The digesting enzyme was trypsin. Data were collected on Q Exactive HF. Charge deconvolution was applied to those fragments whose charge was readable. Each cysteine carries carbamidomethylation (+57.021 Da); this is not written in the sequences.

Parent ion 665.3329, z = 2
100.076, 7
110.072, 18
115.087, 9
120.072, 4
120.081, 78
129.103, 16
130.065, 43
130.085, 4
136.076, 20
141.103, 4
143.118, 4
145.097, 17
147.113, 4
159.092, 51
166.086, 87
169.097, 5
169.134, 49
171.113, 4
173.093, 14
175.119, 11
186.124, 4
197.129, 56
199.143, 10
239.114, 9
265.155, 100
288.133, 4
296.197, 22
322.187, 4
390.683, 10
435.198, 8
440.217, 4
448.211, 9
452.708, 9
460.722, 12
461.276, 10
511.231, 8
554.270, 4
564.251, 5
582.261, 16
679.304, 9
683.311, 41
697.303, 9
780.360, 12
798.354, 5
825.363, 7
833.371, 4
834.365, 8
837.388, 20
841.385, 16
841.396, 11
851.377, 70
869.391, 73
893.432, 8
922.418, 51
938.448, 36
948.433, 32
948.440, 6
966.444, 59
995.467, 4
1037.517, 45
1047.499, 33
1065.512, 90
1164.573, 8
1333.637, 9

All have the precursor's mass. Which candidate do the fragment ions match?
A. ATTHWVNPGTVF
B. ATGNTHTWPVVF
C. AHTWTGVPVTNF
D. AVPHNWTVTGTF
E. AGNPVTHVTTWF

B, peptide ATGNTHTWPVVF. Tally of matched b and y ions: 5 for A, 11 for B, 2 for C, 3 for D and 3 for E.

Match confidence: 99%
Matched peaks:
166.086 → y1
265.155 → y2
461.276 → y4
173.093 → b2
582.261 → b6
683.311 → b7
869.391 → b8
435.198 → b8^2
966.444 → b9
1065.512 → b10
1164.573 → b11
564.251 → b6-18
851.377 → b8-18
948.433 → b9-18
1047.499 → b10-18
145.097 → a2
554.270 → a6
841.396 → a8
938.448 → a9
1037.517 → a10
169.134 → internal PV-28
197.129 → internal PV
199.143 → internal VV
239.114 → internal TH
288.133 → internal TW
296.197 → internal PVV
110.072 → imm(H)
120.081 → imm(F)
159.092 → imm(W)